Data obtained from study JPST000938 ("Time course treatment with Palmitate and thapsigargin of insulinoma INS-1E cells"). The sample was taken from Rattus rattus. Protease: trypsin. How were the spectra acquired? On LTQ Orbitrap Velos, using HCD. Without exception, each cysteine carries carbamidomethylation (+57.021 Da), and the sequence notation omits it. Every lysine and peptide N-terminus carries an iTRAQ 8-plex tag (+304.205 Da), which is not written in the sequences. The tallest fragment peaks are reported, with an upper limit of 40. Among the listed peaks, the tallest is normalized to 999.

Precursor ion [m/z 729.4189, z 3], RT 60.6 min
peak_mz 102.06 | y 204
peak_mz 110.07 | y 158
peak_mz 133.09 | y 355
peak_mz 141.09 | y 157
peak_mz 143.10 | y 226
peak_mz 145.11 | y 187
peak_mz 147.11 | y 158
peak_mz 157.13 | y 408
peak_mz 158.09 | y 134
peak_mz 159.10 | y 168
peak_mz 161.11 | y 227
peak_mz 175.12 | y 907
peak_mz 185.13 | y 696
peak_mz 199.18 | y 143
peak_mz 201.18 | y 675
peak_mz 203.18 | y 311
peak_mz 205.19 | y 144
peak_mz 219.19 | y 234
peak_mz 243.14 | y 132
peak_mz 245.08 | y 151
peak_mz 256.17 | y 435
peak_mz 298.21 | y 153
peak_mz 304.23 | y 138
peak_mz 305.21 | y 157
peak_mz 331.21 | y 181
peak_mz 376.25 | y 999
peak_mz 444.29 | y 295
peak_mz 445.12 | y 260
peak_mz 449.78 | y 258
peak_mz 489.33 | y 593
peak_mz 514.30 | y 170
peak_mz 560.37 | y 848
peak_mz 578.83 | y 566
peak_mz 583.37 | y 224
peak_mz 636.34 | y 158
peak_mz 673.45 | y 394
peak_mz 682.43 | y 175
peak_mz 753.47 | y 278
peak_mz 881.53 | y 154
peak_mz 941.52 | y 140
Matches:
* ALALLEDEEQAVRLGVR, 99%
Modifications: only the fixed ones
Elemental formula: C88[13C]7H164N27[15N]O30
Monoisotopic mass: 2185.2373 Da
Mass error: -1.1 ppm
Matched intensity: 67%
Cleavages seen: 11 of 16
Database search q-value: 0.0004
Source protein: Extended synaptotagmin 2 (Esyt2, A0ABK0L8J3)
Peak assignments: 102.06: E immonium | 157.13: int(LA-CO) | 158.09: y1-NH3 | 175.12: y1 | 185.13: int(LA) | 243.14: int(LE) | 245.08: int(ED) | 298.21: int(LAL) | 305.21: cleaved tag | 331.21: y3 | 376.25: b1 | 444.29: y4 | 449.78: y8 2+ | 489.33: b2 | 514.30: y9 2+ | 560.37: b3 | 578.83: y10 2+ | 583.37: y5-NH3 | 636.34: y11 2+ | 673.45: b4 | 682.43: y6-NH3 | 753.47: y7-NH3 | 881.53: y8-NH3